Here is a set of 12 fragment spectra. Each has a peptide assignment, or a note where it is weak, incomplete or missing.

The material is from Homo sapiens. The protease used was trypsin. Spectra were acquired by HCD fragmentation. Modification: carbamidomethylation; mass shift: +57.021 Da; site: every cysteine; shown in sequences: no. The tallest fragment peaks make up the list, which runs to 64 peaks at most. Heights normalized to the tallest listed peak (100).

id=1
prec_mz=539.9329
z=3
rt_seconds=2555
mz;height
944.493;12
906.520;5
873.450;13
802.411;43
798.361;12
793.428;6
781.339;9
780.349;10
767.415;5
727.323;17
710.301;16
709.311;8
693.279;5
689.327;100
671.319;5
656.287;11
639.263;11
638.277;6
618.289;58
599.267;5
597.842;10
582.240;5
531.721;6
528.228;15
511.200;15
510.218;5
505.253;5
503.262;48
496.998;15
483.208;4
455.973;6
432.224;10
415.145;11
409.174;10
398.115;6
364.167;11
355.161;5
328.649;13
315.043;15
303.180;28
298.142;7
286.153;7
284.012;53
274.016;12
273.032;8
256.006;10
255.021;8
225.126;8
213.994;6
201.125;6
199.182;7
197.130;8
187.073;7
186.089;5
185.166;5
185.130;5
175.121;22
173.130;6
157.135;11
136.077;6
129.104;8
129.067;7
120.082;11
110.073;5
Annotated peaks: 157.135 internal-AI-CO | 175.121 y1 | 185.130 internal-AI | 187.073 internal-AD | 286.153 y2-NH3 | 303.180 y2 | 432.224 y3 | 503.262 y4 | 618.289 y5 | 671.319 y6-H2O | 689.327 y6 | 802.411 y7 | 873.450 y8
Shortlist:
  QASN[+0.9840]LETAIADAEQR	60%
  Q[+0.9840]ASNLETAIADAEQR	40%
From protein: Keratin, type II cytoskeletal 71 (KRT71, Q3SY84)
Taxon: Homo sapiens

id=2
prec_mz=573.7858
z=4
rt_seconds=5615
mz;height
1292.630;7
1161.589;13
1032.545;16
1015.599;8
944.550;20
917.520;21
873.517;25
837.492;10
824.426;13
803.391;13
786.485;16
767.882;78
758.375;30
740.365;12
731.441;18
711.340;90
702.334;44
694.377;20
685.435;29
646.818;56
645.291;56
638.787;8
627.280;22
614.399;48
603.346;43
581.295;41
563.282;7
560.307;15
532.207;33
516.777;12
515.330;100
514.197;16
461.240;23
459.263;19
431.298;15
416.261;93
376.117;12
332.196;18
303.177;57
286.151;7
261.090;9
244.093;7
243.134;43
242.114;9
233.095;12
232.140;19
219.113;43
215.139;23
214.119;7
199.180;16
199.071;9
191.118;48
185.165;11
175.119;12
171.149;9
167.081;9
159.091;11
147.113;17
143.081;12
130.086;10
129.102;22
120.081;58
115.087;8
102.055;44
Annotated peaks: 102.055 immonium E | 120.081 immonium F | 175.119 y1 | 191.118 a2 | 214.119 internal-AAA | 219.113 b2 | 232.140 y2 | 286.151 y3-NH3 | 303.177 y3 | 332.196 b3 | 416.261 y4 | 461.240 b4 | 515.330 y5 | 560.307 b5 | 614.399 y6 | 685.435 y7 | 786.485 y8 | 803.391 b7 | 873.517 y9 | 944.550 y10
Shortlist:
  AFLEVNEEGSEAAASTAVVIAGR isolated at M+1	50%
  AFLEVN[+0.9840]EEGSEAAASTAVVIAGR	40%
From protein: Antithrombin-III (SERPINC1, P01008)
Taxon: Homo sapiens

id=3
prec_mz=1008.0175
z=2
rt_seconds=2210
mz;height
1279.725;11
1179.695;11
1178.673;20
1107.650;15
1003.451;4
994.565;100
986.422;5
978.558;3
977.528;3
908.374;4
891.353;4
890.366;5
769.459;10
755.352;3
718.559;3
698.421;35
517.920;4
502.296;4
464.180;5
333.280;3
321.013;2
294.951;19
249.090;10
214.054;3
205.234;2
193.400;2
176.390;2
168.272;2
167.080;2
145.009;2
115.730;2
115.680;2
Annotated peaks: 249.090 b2 | 464.180 b4 | 502.296 y5 | 698.421 y7 | 769.459 y8 | 890.366 b9-H2O | 891.353 b9-NH3 | 908.374 b9 | 977.528 y10-NH3 | 994.565 y10 | 1003.451 b10-H2O | 1107.650 y11 | 1178.673 y12 | 1279.725 y13
Shortlist:
  TM[+15.9949]NTSGQTALPQAPVNGLAK	90%
From protein: KAT8 regulatory NSL complex subunit 1 (KANSL1, Q7Z3B3)
Taxon: Homo sapiens

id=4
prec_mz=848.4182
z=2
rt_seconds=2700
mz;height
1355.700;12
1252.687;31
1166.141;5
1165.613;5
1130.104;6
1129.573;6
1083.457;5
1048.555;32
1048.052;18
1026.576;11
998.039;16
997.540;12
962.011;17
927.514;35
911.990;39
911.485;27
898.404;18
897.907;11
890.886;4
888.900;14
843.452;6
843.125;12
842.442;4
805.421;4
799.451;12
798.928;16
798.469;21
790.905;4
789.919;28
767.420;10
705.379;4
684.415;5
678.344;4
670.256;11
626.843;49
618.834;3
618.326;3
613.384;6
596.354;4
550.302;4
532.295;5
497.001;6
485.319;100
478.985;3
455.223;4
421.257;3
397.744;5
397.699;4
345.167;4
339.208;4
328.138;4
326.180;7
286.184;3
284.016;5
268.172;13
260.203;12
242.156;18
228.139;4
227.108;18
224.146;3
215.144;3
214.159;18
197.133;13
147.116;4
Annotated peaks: 618.326 y12-NH3++ | 684.415 y7 | 898.404 b7 | 1026.576 y10 | 1083.457 b9
Shortlist:
  [+42.0106]-QICPEVENAQPGALK	90%
From protein: Medium-chain acyl-CoA ligase ACSF2, mitochondrial (ACSF2, Q96CM8)
Taxon: Homo sapiens

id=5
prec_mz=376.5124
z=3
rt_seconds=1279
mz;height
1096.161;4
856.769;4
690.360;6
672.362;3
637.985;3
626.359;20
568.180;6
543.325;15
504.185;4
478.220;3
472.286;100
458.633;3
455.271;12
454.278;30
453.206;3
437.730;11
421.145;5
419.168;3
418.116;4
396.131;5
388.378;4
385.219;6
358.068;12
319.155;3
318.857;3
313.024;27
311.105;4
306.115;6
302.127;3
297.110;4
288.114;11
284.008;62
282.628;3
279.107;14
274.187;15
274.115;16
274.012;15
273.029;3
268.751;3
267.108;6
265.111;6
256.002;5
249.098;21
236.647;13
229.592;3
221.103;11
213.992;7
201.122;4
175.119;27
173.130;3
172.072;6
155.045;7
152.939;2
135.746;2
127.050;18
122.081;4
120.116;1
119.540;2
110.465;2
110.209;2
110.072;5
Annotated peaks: 110.072 immonium H | 155.045 b2-NH3 | 172.072 b2 | 175.119 y1 | 236.647 y4++ | 274.187 y2 | 421.145 b4-NH3 | 454.278 y4-H2O | 472.286 y4 | 543.325 y5 | 568.180 b5-NH3 | 626.359 y6-CH4SO | 690.360 y6
Shortlist:
  GNEHM[+15.9949]APTVR	99%
From protein: Ral-GDS-related protein (RGL4, Q8IZJ4)
Taxon: Homo sapiens

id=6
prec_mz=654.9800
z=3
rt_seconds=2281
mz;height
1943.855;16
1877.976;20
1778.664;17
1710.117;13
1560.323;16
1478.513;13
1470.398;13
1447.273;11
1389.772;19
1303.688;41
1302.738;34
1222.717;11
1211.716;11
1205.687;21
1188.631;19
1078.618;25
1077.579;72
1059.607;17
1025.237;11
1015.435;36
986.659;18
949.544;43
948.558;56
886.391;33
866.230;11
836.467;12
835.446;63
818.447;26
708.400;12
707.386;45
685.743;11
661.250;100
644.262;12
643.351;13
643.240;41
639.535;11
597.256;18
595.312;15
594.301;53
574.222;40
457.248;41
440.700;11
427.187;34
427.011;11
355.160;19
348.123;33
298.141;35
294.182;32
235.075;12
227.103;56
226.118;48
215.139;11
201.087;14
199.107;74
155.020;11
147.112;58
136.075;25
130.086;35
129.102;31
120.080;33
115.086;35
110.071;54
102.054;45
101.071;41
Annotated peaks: 101.071 immonium Q | 102.054 immonium E | 110.071 immonium H | 120.080 immonium F | 129.102 y1-H2O | 130.086 y1-NH3 | 136.075 immonium Y | 147.112 y1 | 199.107 a2 | 201.087 internal-EA | 226.118 internal-PQ | 227.103 b2 | 235.075 internal-M[+15.9949]S | 294.182 y2 | 298.141 b3 | 348.123 internal-AEM[+15.9949] | 355.160 internal-PQE | 427.187 b4 | 457.248 y3 | 574.222 b5 | 594.301 y4 | 597.256 b6-CH4SO | 643.240 b6-H2O | 661.250 b6 | 707.386 y5 | 835.446 y6 | 1077.579 y8
Shortlist:
  PEAEM[+15.9949]SPQELQLHYFK	99%
From protein: Multiple coagulation factor deficiency protein 2 (MCFD2, Q8NI22)
Taxon: Homo sapiens

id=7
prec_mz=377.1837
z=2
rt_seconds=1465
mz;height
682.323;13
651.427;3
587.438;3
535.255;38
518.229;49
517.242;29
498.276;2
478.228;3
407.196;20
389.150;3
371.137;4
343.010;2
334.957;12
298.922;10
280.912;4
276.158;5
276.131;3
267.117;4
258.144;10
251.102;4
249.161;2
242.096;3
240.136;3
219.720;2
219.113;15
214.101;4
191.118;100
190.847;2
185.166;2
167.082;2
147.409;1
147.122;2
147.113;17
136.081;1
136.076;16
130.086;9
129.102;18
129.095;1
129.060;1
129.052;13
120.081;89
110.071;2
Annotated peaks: 120.081 immonium F | 129.102 y1-H2O | 130.086 y1-NH3 | 147.113 y1 | 191.118 a2 | 219.113 b2 | 258.144 y2-H2O | 276.158 y2 | 371.137 internal-QME-H2O | 389.150 internal-QME | 407.196 y3 | 517.242 y4-H2O | 518.229 y4-NH3 | 535.255 y4 | 682.323 y5
Shortlist:
  AFQMEK	99%
From protein: Tripartite motif-containing protein 55 (TRIM55, Q9BYV6)
Taxon: Homo sapiens

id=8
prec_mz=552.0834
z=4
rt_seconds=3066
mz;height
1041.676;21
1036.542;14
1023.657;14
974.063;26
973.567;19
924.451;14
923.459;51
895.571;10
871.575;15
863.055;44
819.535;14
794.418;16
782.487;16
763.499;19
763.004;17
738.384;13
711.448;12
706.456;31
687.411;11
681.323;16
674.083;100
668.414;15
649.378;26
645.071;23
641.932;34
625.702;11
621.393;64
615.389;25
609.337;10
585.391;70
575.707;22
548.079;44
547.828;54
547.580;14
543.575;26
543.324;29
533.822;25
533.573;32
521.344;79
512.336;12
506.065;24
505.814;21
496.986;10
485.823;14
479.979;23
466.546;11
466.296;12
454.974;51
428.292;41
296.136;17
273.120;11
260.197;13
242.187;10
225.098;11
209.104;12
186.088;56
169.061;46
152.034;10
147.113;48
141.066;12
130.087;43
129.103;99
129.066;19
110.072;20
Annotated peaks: 110.072 immonium H | 129.103 y1-H2O | 130.087 y1-NH3 | 147.113 y1 | 169.061 b2-NH3 | 186.088 b2 | 209.104 internal-AH | 225.098 internal-HS | 242.187 y2-H2O | 260.197 y2 | 273.120 b3 | 296.136 internal-SAH | 428.292 y12+++ | 485.823 y9++ | 505.814 y19++++ | 506.065 y19++++ 13C | 512.336 y10-H2O++ | 521.344 y10++ | 547.580 parent-H2O++++ | 547.828 parent-NH3++++ | 548.079 parent-NH3++++ 13C | 575.707 y16+++ | 585.391 y11++ | 609.337 b12-H2O++ | 621.393 y17+++ | 625.702 b18+++ | 641.932 y12++ | 645.071 y18+++ | 649.378 b19+++ | 674.083 y19+++ | 706.456 y13++ | 763.004 y14++ | 763.499 y14++ 13C | 794.418 b8 | 819.535 y15++ | 863.055 y16++ | 871.575 y8 | 923.459 b9 | 973.567 b19++ | 974.063 b19++ 13C | 1036.542 b10 | 1041.676 y10
Shortlist:
  GQSAHSLLEIKAVALRTVAIK	99%
From protein: Fibroblast growth factor 19 (FGF19, O95750)
Taxon: Homo sapiens

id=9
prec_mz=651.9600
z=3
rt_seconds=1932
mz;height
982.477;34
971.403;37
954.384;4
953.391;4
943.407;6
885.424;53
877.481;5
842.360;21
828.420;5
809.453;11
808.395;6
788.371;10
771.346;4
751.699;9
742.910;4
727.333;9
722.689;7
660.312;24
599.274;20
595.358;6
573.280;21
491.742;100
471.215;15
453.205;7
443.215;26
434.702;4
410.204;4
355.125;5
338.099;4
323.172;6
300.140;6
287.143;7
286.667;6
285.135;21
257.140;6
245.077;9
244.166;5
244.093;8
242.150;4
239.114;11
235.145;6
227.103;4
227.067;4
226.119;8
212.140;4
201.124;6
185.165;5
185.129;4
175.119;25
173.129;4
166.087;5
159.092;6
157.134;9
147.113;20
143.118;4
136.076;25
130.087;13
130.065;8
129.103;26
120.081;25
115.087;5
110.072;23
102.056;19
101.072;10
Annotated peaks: 101.072 immonium Q | 102.056 immonium E | 110.072 immonium H | 120.081 immonium F | 159.092 immonium W | 175.119 y1 | 226.119 internal-PQ | 227.067 internal-DE-H2O | 227.103 b3-H2O++ | 244.093 internal-QD | 245.077 internal-DE | 257.140 a2 | 285.135 b2 | 287.143 y4++ | 300.140 b4++ | 323.172 internal-PPQ | 410.204 internal-PPQS | 434.702 y7-NH3++ | 443.215 y7++ | 453.205 b3-H2O | 471.215 b3 | 491.742 y8++ | 573.280 y4 | 599.274 b4 | 660.312 y5 | 727.333 b5 | 771.346 y6-NH3 | 788.371 y6 | 842.360 b6 | 885.424 y7 | 943.407 a7 | 953.391 b7-H2O | 954.384 b7-NH3 | 971.403 b7 | 982.477 y8
Shortlist:
  HFWQQDEPPQSPWDR isolated at M+1	90%
From protein: Apolipoprotein A-I (APOA1, P02647)
Taxon: Homo sapiens

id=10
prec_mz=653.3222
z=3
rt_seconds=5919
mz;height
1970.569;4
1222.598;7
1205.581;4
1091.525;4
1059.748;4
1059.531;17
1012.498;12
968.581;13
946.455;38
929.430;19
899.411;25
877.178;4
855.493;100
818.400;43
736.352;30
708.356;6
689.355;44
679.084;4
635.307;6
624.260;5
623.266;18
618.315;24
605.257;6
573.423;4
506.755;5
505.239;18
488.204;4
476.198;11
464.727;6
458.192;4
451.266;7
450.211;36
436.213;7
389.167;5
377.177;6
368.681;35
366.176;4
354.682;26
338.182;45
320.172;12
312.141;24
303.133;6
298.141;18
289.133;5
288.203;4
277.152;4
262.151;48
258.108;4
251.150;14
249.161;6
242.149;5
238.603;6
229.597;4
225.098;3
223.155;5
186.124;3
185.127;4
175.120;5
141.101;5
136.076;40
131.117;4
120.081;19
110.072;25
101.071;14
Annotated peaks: 101.071 immonium Q | 110.072 immonium H | 120.081 immonium F | 136.076 immonium Y | 175.120 y1 | 185.127 internal-AL | 225.098 internal-HS | 229.597 b5-H2O++ | 238.603 b5++ | 242.149 internal-LQ | 249.161 internal-IY-CO | 258.108 internal-QE | 262.151 y2 | 277.152 internal-IY | 303.133 b6-H2O++ | 312.141 b6++ | 368.681 b7++ | 377.177 y3 | 389.167 b4 | 450.211 b8++ | 458.192 b5-H2O | 464.727 y8-H2O++ | 476.198 b5 | 488.204 y4-NH3 | 505.239 y4 | 506.755 b9++ | 605.257 b6-H2O | 618.315 y5 | 623.266 b6 | 635.307 b11++ | 689.355 y6 | 708.356 a7 | 736.352 b7 | 818.400 y7 | 899.411 b8 | 929.430 y8-NH3 | 946.455 y8 | 1012.498 b9 | 1059.531 y9 | 1205.581 y10-NH3 | 1222.598 y10
Shortlist:
  HGGHSFIYLQEALQDSR	99%
From protein: E3 ubiquitin-protein ligase TRIM71 (TRIM71, Q2Q1W2)
Taxon: Homo sapiens

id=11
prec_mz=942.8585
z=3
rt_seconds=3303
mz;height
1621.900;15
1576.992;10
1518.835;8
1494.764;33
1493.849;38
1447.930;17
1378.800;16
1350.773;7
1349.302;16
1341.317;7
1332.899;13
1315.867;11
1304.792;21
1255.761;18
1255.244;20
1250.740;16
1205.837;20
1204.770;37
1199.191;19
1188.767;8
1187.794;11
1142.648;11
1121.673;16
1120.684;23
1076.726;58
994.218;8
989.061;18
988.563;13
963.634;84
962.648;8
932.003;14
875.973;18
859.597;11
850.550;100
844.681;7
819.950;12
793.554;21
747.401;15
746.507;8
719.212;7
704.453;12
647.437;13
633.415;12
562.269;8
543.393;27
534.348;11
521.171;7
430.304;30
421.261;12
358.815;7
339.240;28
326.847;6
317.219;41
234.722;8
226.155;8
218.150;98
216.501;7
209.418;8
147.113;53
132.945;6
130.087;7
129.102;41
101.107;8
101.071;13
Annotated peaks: 101.071 immonium Q | 101.107 a1 | 129.102 y1-H2O | 130.087 y1-NH3 | 147.113 y1 | 218.150 y2 | 226.155 b2 | 317.219 y3 | 339.240 b3 | 430.304 y4 | 543.393 y5 | 850.550 y8 | 963.634 y9 | 1076.726 y10 | 1204.770 y11 | 1494.764 b13
Shortlist:
  KPIPRISQ[+0.9840]AEEEDQQLLGHLLLVAK	75%
  KPIPRISQAEEEDQ[+0.9840]QLLGHLLLVAK	10%
  KPIPRISQAEEEDQQLLGHLLLVAK isolated at M+1	10%
From protein: Adenosine 5'-monophosphoramidase HINT2 (HINT2, Q9BX68)
Taxon: Homo sapiens

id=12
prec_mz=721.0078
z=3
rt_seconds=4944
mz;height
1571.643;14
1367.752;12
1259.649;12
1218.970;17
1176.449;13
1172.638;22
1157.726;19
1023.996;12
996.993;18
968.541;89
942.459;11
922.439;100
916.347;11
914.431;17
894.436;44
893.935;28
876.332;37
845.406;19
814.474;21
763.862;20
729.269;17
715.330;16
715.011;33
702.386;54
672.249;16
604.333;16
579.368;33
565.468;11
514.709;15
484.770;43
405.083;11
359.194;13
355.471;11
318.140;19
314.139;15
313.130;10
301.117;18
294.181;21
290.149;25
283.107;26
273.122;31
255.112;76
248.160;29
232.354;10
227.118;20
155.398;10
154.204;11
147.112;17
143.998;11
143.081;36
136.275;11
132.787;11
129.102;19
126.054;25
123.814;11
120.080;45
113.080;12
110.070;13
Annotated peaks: 110.070 immonium H | 120.080 immonium F | 129.102 y1-H2O | 143.081 a1 | 147.112 y1 | 248.160 y2 | 290.149 a2 | 301.117 b2-NH3 | 318.140 b2 | 359.194 y3-H2O | 484.770 y9++ | 514.709 b9-H2O++ | 604.333 y5 | 715.011 parent-H2O+++ | 715.330 parent-NH3+++ | 763.862 y14++ | 814.474 y7 | 845.406 y15++ | 893.935 y16++ | 894.436 y16++ 13C | 922.439 y17++ | 968.541 y9 | 1172.638 y11 | 1176.449 b10-NH3
Shortlist:
  [+42.0106]-QFGPYCGHGFPGPLNIETK	99%
From protein: Complement C1s subcomponent (C1S, P09871)
Taxon: Homo sapiens